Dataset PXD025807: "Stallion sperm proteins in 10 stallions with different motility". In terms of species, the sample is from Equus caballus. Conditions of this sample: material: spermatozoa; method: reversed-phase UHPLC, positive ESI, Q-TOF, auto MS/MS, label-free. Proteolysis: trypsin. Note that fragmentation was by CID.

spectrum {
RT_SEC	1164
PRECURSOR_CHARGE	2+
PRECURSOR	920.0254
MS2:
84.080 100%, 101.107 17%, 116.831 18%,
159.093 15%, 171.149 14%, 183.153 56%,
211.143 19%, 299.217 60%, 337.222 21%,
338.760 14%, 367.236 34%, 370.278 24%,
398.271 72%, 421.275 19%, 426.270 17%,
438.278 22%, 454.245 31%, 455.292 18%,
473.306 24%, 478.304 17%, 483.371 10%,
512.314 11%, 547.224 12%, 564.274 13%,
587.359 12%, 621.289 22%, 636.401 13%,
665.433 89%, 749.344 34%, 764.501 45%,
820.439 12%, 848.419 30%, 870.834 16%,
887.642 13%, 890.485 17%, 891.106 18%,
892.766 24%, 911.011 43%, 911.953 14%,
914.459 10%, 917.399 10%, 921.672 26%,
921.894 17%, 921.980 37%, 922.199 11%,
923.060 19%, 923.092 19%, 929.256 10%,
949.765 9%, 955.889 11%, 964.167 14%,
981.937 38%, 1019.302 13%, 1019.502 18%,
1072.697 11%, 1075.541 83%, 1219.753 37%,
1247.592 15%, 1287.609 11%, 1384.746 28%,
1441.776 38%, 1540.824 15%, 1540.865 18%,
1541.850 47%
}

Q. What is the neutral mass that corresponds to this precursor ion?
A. 1838.036 Da [(m/z − 1.00728) × 2].

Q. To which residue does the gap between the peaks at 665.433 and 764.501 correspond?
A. The gap is 99.068, which matches valine (V), residue mass 99.068.

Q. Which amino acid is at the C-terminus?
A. Arginine (R)

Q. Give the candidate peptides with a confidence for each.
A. KAVVGPLVGAVVQGTNSSR (secure)

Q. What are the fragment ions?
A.
* 564.274 = y5
* 621.289 = y6
* 749.344 = y7
* 848.419 = y8
* 1075.541 = y11
* 1384.746 = y14
* 1441.776 = y15
* 1540.824 = y16
* 820.439 = y17^2
* 398.271 = b4
* 455.292 = b5
* 665.433 = b7
* 764.501 = b8
* 438.278 = b5-17
* 1072.697 = b12-18
* 101.107 = a1
* 370.278 = a4
* 911.011 = p-18^2
* 84.080 = immonium K-17

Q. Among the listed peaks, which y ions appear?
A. y5, y6, y7, y8, y11, y14, y15, y16 and y17.

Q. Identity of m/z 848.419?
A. Ion: y8. m/z: 848.419. Corresponds to the last 8 residues (VQGTNSSR), charge 1+.

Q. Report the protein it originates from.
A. glycerol kinase (GK2, F6UEE0), residues 6 to 24.

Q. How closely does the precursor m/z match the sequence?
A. The calculated value is m/z 920.0260, and the resulting error is -0.6 ppm.